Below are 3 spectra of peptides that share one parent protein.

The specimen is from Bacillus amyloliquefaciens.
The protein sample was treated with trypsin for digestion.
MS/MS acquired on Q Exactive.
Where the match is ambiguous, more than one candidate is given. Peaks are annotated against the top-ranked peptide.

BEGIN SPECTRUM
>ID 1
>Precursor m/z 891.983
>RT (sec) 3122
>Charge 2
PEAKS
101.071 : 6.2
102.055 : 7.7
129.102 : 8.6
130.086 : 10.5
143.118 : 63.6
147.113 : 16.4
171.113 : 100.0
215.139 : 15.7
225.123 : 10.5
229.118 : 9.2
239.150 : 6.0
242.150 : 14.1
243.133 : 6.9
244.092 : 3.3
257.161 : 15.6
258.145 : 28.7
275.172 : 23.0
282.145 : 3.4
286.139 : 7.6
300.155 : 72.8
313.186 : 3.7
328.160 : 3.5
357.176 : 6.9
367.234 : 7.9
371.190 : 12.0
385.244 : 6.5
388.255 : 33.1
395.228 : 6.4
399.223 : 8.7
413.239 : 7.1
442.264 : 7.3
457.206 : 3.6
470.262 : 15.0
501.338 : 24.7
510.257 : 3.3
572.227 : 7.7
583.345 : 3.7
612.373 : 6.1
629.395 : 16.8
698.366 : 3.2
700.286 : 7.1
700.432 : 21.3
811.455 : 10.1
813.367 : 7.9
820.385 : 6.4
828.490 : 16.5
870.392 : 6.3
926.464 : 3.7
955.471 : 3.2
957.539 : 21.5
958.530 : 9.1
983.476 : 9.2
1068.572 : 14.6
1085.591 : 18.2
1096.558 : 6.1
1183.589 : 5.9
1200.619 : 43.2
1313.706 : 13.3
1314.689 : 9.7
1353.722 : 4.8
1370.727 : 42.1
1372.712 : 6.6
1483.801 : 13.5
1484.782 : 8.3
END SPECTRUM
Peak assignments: y1 +K at 147.11, y2 +Q at 275.17, y3 +I at 388.26, y4 +I at 501.34, y5 +Q at 629.40, y6 +A at 700.43, y7 +Q at 828.49, y8 +E at 957.54, y9 +Q at 1085.59, y10 +D at 1200.62, y11 +L at 1313.71, y12 +G at 1370.73, y13 +L at 1483.80, b2 +AV at 171.11, b3 +E at 300.16, b4 +L at 413.24, b5 +G at 470.26, b6 +L at 583.35, b7 +D at 698.37, b9 +QE at 955.47, y1-H2O at 129.10, y1-NH3 at 130.09, y2-H2O at 257.16, y2-NH3 at 258.15, y5-NH3 at 612.37, y9-NH3 at 1068.57, y10-NH3 at 1183.59, b3-H2O at 282.15, b4-H2O at 395.23, a2 at 143.12, a4 at 385.24, a5 at 442.26, EL-CO internal at 215.14, EL-H2O internal at 225.12, VE internal at 229.12, QI internal at 242.15, EL internal at 243.13, DQ internal at 244.09, GLD internal at 286.14, AQI internal at 313.19, QAQ internal at 328.16, LDQ internal at 357.18, VELG internal at 399.22, QEQA internal at 457.21, imm. Q at 101.07, imm. E at 102.06
Peptide call: AVELGLDQEQAQIIQK
How sure: 99%

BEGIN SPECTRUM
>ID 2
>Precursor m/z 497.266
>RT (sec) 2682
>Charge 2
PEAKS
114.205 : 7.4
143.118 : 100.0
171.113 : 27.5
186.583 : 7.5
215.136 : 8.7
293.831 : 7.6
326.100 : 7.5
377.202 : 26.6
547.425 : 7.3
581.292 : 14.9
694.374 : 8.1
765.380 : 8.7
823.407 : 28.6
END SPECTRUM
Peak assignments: y3 +TEK at 377.20, y5 +GF at 581.29, y6 +L at 694.37, b2 +AV at 171.11, a2 at 143.12
Peptide call: AVELGFTEK
How sure: 99%

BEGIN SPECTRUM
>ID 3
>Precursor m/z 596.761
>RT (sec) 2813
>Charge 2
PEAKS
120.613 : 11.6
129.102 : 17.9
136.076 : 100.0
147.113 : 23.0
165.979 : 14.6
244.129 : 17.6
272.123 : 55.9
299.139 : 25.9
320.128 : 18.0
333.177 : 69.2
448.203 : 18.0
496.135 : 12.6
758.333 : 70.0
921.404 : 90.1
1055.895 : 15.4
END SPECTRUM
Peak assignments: y1 +K at 147.11, y3 +GE at 333.18, y4 +D at 448.20, y6 +YF at 758.33, y7 +Y at 921.40, b3 +DGV at 272.12, y1-H2O at 129.10, a3 at 244.13, imm. Y at 136.08
Peptide call: DGVYYFDGEK
How sure: 99%

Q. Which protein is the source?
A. Tat pathway signal sequence domain protein (PV946_09025, A0AAP3YF00).

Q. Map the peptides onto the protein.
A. DGVYYFDGEK (69-78), AVELGLDQEQAQIIQK (79-94), AVELGFTEK (124-132).

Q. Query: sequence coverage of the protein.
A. Of 205 residues, they cover 35 (17%).